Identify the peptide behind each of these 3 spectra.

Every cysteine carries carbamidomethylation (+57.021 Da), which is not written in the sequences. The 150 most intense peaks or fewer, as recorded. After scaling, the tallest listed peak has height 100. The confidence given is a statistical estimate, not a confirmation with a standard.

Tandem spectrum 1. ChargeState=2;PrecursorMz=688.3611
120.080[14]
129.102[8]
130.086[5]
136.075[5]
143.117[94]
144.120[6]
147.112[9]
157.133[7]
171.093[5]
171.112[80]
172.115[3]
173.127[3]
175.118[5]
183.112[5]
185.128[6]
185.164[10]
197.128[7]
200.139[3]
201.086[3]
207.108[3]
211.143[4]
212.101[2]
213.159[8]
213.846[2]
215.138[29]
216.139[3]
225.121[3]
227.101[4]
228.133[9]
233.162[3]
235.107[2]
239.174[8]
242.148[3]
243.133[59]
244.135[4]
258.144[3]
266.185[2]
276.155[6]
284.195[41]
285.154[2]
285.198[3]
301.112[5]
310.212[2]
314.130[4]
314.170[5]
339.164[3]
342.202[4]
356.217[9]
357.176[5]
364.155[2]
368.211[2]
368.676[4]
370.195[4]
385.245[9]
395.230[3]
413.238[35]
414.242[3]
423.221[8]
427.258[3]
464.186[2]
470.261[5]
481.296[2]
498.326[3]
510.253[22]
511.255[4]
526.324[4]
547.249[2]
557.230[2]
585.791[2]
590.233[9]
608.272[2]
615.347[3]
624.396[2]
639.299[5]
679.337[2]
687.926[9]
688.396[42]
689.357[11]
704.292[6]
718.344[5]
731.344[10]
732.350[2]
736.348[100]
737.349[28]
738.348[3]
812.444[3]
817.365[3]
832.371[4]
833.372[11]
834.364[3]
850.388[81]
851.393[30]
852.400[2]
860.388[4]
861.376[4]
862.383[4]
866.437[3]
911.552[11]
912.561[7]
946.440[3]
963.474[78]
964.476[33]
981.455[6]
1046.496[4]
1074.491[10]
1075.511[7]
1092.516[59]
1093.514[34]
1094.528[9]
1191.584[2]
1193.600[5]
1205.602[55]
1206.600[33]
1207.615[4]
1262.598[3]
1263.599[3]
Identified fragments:
* 147.112 = y1+ +K
* 276.155 = y2+ +E
* 423.221 = y3+ +F
* 510.253 = y4+ +S
* 639.299 = y5+ +E
* 736.348 = y6+ +P
* 368.676 = y6++
* 850.388 = y7+ +N
* 963.474 = y8+ +I
* 1092.516 = y9+ +E
* 1205.602 = y10+ +L
* 171.112 = b2+ +AV
* 284.195 = b3+ +L
* 413.238 = b4+ +E
* 526.324 = b5+ +I
* 129.102 = y1-H2O+
* 130.086 = y1-NH3+
* 258.144 = y2-H2O+
* 718.344 = y6-H2O+
* 946.440 = y8-NH3+
* 266.185 = b3-H2O+
* 395.230 = b4-H2O+
* 143.117 = a2+
* 385.245 = a4+
* 498.326 = a5+
* 185.164 = int. VL-CO
* 200.139 = int. IN-CO
* 212.101 = int. NP
* 213.159 = int. VL
* 215.138 = int. LE-CO
* 225.121 = int. LE-H2O
* 227.101 = int. PE
* 228.133 = int. IN
* 235.107 = int. SF
* 243.133 = int. LE
* 339.164 = int. EIN-H2O
* 342.202 = int. VLE
* 356.217 = int. LEI
* 357.176 = int. EIN
* 470.261 = int. LEIN
* 120.080 = immonium F
* 144.120 = a2+ 13C
* 172.115 = b2+ 13C
* 216.139 = int. LE-CO 13C
* 244.135 = int. LE 13C
* 285.198 = b3+ 13C
* 414.242 = b4+ 13C
* 511.255 = y4+ 13C
* 737.349 = y6+ 13C
* 738.348 = y6+ 13C2
* 851.393 = y7+ 13C
* 852.400 = y7+ 13C2
* 964.476 = y8+ 13C
* 1093.514 = y9+ 13C
* 1206.600 = y10+ 13C
Top hit: AVLEINPESFEK - 0.99

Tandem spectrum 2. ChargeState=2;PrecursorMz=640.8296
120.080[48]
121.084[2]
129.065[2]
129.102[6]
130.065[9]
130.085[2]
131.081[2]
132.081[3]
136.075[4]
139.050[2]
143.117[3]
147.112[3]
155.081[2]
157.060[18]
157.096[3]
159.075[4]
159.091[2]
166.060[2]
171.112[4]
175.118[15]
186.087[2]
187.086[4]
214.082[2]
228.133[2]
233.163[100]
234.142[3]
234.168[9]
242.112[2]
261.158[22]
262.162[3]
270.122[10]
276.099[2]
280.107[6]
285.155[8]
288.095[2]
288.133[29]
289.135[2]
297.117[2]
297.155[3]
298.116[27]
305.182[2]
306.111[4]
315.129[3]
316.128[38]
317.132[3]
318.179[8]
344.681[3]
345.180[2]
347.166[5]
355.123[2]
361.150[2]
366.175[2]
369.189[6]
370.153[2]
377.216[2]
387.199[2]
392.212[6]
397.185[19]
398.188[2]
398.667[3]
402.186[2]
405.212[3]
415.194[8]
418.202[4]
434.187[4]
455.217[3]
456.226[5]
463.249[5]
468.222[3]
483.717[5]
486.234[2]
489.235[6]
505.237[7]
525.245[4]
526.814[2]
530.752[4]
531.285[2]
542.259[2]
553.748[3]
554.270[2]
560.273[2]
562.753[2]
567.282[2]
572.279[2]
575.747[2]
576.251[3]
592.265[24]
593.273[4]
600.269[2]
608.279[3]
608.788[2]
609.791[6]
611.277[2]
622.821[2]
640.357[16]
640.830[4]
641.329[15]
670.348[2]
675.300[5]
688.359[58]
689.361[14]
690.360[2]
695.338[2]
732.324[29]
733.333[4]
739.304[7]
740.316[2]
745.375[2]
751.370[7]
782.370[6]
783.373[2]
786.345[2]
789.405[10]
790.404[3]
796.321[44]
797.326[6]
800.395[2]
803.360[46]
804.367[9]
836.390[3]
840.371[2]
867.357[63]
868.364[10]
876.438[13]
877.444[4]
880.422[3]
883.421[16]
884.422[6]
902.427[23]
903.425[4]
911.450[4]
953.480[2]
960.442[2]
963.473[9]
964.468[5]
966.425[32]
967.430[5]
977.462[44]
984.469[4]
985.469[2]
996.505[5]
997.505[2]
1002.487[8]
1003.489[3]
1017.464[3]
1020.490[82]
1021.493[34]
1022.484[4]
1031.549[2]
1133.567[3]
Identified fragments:
* 147.112 = y1+ +K
* 234.142 = y2+ +S
* 305.182 = y3+ +A
* 392.212 = y4+ +S
* 463.249 = y5+ +A
* 688.359 = y8+ +PGA
* 344.681 = y8++
* 789.405 = y9+ +T
* 876.438 = y10+ +S
* 963.473 = y11+ +S
* 1020.490 = y12+ +G
* 1133.567 = y13+ +I
* 261.158 = b2+ +FI
* 318.179 = b3+ +G
* 405.212 = b4+ +S
* 129.102 = y1-H2O+
* 130.085 = y1-NH3+
* 670.348 = y8-H2O+
* 1002.487 = y12-H2O+
* 387.199 = b4-H2O+
* 800.395 = b9-H2O+
* 233.163 = a2+
* 377.216 = a4+
* 297.155 = int. PGAA
* 120.080 = immonium F
* 121.084 = immonium F 13C
* 234.168 = a2+ 13C
* 262.162 = b2+ 13C
* 345.180 = y8++ 13C
* 689.361 = y8+ 13C
* 690.360 = y8+ 13C2
* 790.404 = y9+ 13C
* 877.444 = y10+ 13C
* 964.468 = y11+ 13C
* 1003.489 = y12-H2O+ 13C
* 1021.493 = y12+ 13C
Top hit: FIGSSTPGAASASK - 0.99

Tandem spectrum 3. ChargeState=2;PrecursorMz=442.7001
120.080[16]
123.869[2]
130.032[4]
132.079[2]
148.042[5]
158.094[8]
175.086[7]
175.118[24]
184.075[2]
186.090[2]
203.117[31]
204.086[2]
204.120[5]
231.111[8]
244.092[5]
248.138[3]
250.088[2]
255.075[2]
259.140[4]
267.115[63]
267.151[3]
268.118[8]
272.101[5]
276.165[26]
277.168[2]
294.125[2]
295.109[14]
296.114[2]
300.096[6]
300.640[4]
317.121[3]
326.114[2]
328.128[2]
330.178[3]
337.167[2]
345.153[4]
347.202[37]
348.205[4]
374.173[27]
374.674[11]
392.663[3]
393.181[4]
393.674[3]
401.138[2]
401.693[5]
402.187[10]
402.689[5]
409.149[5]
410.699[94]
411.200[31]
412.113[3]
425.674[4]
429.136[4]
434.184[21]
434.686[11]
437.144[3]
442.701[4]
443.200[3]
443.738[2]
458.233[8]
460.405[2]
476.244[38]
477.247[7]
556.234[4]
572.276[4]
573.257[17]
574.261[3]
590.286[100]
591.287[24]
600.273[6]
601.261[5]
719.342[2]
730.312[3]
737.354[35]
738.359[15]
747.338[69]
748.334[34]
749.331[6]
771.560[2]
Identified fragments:
* 175.118 = y1+ +R
* 276.165 = y2+ +T
* 347.202 = y3+ +A
* 476.244 = y4+ +E
* 590.286 = y5+ +N
* 737.354 = y6+ +F
* 295.109 = b2+ +M[Oxidation]F
* 409.149 = b3+ +N
* 158.094 = y1-NH3+
* 259.140 = y2-NH3+
* 330.178 = y3-NH3+
* 458.233 = y4-H2O+
* 572.276 = y5-H2O+
* 573.257 = y5-NH3+
* 719.342 = y6-H2O+
* 231.111 = b2-CH4SO+
* 345.153 = b3-CH4SO+
* 267.115 = a2+
* 410.699 = p-CH4SO++
* 434.184 = p-NH3++
* 442.701 = p++
* 244.092 = int. NE
* 120.080 = immonium F
* 268.118 = a2+ 13C
* 277.168 = y2+ 13C
* 296.114 = b2+ 13C
* 348.205 = y3+ 13C
* 411.200 = p-CH4SO++ 13C
* 434.686 = p-NH3++ 13C
* 443.200 = p++ 13C
* 477.247 = y4+ 13C
* 574.261 = y5-NH3+ 13C
* 591.287 = y5+ 13C
* 738.359 = y6+ 13C
Top hit: M[Oxidation]FNEATR - 0.99

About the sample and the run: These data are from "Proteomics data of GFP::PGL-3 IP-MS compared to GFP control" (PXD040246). The biological source of the sample is Caenorhabditis elegans. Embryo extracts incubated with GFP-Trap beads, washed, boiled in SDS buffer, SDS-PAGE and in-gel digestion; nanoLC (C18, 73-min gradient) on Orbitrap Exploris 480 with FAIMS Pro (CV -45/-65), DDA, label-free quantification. Recorded for this sample: material: embryos; treatment: heat stress (26 °C); extract: GFP-Trap immunoprecipitation. Proteolysis: trypsin. Recorded with HCD fragmentation (instrument: Orbitrap Exploris 480).